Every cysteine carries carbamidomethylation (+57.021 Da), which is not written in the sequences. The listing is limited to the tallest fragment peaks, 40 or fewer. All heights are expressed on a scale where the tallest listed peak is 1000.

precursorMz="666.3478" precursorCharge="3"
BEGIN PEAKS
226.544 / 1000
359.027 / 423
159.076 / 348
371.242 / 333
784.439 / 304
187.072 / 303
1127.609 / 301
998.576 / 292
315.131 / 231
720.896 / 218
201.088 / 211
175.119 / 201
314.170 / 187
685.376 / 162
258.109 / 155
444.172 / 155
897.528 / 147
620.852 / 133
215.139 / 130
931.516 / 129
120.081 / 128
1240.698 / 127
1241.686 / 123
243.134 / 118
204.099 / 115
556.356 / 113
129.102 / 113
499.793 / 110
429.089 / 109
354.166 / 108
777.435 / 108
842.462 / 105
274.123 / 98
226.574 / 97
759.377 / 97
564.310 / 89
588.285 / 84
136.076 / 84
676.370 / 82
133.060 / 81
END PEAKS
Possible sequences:
#1 DAQELAELETLNNGKPVR: high
Modifications: none
Molecular formula: C84H141N25O31
Calculated monoisotopic mass: 1996.0225 Da
Share of listed intensity explained: 61%
Bonds covered: 13 of 17
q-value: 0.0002
Neutral mass: 1996.022 Da
Fragment annotation: a2 (159.076) | y1 (175.119) | b2 (187.072) | int AE (201.088) | int TL (215.139) | int EL (243.134) | int QE (258.109) | int ELA (314.170) | b3 (315.131) | y3 (371.242) | b4 (444.172) | y9 2+ (499.793) | y5 (556.356) | y10 2+ (564.310) | y11 2+ (620.852) | y12-H2O 2+ (676.370) | y12 2+ (685.376) | y13 2+ (720.896) | y14 2+ (777.435) | y7 (784.439) | y8 (897.528) | y9 (998.576) | y10 (1127.609) | y11 (1240.698)

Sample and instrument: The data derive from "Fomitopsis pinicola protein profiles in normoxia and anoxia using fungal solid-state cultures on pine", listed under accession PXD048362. Derived from Fomitopsis pinicola. Proteolytic enzyme: trypsin. Spectra were acquired on Orbitrap Exploris 480.